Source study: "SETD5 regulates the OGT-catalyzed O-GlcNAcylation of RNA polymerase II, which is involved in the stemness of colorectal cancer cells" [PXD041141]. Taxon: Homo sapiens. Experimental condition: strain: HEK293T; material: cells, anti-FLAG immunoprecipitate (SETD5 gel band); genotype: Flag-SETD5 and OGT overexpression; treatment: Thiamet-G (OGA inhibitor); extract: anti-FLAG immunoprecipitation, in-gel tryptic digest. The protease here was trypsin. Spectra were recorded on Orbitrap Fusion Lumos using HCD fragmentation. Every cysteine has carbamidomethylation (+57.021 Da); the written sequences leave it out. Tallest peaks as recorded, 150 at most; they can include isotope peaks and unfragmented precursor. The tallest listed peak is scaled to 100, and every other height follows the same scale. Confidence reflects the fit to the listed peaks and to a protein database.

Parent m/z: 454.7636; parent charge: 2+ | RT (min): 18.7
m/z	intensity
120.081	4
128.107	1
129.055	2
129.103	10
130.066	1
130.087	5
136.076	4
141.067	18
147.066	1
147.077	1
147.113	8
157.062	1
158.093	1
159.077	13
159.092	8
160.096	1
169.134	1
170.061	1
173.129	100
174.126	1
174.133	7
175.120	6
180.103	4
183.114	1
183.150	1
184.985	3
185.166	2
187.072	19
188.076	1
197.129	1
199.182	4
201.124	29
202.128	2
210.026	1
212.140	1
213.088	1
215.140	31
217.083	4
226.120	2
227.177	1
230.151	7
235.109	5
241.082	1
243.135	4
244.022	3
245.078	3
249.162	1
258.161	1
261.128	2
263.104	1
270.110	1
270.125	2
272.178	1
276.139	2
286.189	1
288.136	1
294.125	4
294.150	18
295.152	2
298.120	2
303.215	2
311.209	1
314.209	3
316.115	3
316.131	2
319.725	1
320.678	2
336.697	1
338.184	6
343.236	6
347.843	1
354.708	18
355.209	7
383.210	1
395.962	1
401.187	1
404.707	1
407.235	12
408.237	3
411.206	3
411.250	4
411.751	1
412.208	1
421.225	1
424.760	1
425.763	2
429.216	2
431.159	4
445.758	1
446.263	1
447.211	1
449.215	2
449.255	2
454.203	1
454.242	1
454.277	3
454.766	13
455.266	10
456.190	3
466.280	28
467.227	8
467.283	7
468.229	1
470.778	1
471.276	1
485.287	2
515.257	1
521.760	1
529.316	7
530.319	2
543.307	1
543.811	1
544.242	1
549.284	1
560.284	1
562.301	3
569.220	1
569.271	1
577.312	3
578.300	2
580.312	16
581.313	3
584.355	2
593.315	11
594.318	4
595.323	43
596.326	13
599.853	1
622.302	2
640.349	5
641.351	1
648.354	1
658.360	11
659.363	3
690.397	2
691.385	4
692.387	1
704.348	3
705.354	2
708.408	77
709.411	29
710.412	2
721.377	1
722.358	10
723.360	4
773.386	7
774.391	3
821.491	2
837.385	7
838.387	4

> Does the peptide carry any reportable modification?
Nope.

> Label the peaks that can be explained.
147.113: y1
303.215: y2
466.280: y3
595.323: y4
708.408: y5
354.708: y5^2
821.491: y6
411.250: y6^2
201.124: b2
314.209: b3
129.103: y1-H2O
130.087: y1-NH3
286.189: y2-NH3
449.255: y3-NH3
577.312: y4-H2O
578.300: y4-NH3
690.397: y5-H2O
691.385: y5-NH3
183.114: b2-H2O
173.129: a2
445.758: precursor-H2O^2
454.766: precursor^2
199.182: int(LL-CO)
215.140: int(LE-CO)
227.177: int(LL)
243.135: int(LE)
449.215: int(EYR)
562.301: int(LEYR)
136.076: Imm-Y
174.133: a2 iso1
202.128: b2 iso1
355.209: y5^2 iso1
411.751: y6^2 iso1
446.263: precursor-H2O^2 iso1
455.266: precursor^2 iso1
467.283: y3 iso1
596.326: y4 iso1
692.387: y5-NH3 iso1
709.411: y5 iso1
710.412: y5 iso2

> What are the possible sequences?
1. SLLEYRK [99%]